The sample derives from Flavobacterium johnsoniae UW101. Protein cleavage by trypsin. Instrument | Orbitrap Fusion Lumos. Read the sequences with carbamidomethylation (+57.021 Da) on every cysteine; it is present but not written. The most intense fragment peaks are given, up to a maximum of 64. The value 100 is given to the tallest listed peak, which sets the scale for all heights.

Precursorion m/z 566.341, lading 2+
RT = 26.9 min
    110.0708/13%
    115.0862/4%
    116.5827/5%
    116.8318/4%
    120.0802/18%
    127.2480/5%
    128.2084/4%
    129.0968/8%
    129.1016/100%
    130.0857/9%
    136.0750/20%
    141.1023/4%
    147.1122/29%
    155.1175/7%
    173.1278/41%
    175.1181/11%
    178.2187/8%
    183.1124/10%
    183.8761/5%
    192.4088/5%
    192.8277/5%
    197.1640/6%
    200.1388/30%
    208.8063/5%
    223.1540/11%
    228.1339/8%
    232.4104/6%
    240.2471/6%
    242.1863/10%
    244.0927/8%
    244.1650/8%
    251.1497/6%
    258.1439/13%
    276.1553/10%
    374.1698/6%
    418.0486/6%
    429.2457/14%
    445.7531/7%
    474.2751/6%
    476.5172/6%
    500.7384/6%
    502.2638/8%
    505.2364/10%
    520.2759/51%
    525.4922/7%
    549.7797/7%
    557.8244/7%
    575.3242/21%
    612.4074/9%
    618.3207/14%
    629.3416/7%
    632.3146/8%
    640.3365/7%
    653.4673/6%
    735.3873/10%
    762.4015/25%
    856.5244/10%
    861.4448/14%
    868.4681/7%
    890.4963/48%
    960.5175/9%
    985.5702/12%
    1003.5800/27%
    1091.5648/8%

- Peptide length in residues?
  The peptide has 9 residues.

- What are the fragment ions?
  m/z 147.1122: y1
m/z 276.1553: y2
m/z 520.2759: y4
m/z 762.4015: y6
m/z 890.4963: y7
m/z 445.7531: y7++
m/z 1003.5800: y8
m/z 242.1863: b2
m/z 612.4074: b5
m/z 856.5244: b7
m/z 985.5702: b8
m/z 129.1016: y1-H2O
m/z 130.0857: y1-NH3
m/z 258.1439: y2-H2O
m/z 502.2638: y4-H2O
m/z 557.8244: precursor-NH3++
m/z 374.1698: internal EPF
m/z 120.0802: imm. F

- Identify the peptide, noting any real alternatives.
  KLKLEPFEK
Match confidence: 99%
Another precursor seems to contribute: TVQDYMGTQVTGGGRK (3+, m/z 566.61): y5 474.2751, y6 575.3242, y10 960.5175, y11 1091.5648